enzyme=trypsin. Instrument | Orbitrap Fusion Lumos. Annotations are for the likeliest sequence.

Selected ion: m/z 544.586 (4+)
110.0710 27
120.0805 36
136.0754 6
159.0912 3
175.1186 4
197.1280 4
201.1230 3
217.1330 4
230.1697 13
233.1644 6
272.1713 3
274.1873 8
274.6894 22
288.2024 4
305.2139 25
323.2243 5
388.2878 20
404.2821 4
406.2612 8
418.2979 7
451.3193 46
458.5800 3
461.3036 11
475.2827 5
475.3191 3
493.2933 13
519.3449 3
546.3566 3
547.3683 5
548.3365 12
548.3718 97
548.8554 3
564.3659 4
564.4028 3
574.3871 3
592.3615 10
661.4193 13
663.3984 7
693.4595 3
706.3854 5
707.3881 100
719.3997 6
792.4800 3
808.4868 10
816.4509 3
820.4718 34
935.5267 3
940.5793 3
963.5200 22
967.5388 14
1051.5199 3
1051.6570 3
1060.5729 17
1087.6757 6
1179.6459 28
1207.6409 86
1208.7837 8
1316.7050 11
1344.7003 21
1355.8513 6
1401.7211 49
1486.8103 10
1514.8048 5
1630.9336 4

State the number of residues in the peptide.
The peptide has 11 residues.

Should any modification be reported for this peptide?
Yes. The peptide carries the following: a TMTpro tag on the N-terminus, a TMTpro tag on K8 and a TMTpro tag on K11.

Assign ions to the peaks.
imm F at 120.0805, y2^2 at 274.6894, tag ion at 305.2139, b1 at 406.2612, y1 at 451.3193, b2-H2O at 475.2827, b2 at 493.2933, internal K[TMTpro]D at 548.3365, y2 at 548.3718, a3 at 564.3659, b3 at 592.3615, internal IK[TMTpro]D at 661.4193, y3 at 663.3984, internal FIK[TMTpro] at 693.4595, b4 at 707.3881, y8^2 at 792.4800, internal FIK[TMTpro]D at 808.4868, b5 at 820.4718, b6 at 967.5388, y5 at 1208.7837, y6 at 1355.8513

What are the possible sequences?
[TMTpro]-TSVDIFIK[TMTpro]DPK[TMTpro]
P(correct): 0.99

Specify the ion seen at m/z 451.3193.
m/z 451.3193, ion y1, the last residue (K), charge 1+.

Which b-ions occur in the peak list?
b1, b2, b3, b4, b5 and b6.